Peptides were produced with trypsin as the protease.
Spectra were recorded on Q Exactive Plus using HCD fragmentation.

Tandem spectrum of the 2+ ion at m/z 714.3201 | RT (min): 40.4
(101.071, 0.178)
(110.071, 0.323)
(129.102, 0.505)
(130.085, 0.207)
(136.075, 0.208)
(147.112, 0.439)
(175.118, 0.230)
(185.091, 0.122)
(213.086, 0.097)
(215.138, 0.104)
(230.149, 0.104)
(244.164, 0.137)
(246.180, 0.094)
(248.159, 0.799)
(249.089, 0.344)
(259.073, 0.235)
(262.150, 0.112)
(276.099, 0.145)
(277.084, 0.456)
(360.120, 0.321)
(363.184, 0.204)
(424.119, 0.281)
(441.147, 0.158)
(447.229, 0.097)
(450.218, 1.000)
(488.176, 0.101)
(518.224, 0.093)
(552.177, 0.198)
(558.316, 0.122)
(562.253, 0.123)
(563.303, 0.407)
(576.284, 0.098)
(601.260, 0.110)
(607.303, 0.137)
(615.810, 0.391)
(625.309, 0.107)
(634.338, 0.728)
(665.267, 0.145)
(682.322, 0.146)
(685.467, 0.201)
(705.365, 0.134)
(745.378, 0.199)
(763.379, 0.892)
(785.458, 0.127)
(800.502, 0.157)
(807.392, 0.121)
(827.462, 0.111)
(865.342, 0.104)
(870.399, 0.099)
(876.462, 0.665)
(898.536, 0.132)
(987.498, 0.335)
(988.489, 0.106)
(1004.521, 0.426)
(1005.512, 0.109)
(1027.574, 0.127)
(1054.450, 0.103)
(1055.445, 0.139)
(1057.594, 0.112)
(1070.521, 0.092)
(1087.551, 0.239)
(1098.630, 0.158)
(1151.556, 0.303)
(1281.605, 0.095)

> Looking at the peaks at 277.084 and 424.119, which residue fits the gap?
The spacing of 147.035 matches methionine (M) with oxidation, whose residue mass is 147.035.

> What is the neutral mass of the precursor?
1426.626 Da, the result of (m/z minus 1.00728) times 2.

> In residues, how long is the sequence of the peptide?
Residue count: 12.

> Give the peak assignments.
y1 +K: 147.112
y2 +T: 248.159
y3 +D: 363.184
y4 +S: 450.218
y5 +I: 563.303
y6 +A: 634.338
y7 +E: 763.379
y8 +L: 876.462
y9 +Q: 1004.521
y10 +M(ox): 1151.556
y10++: 576.284
b2 +M(ox)E: 277.084
b3 +M(ox): 424.119
b4 +Q: 552.177
b7 +LEA: 865.342
y1-H2O: 129.102
y1-NH3: 130.085
y2-H2O: 230.149
y9-NH3: 987.498
y10-CH4SO: 1087.551
b2-CH4SO: 213.086
b2-H2O: 259.073
b3-CH4SO: 360.120
b4-CH4SO: 488.176
b5-CH4SO: 601.260
a2: 249.089
parent-CH4SO++: 682.322
int M(ox)Q: 276.099
int EM(ox)QL: 518.224
imm. Q: 101.071

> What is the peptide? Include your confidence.
M(ox)EM(ox)QLEAISDTK
Est. probability: 99%

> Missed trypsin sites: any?
The peptide contains none.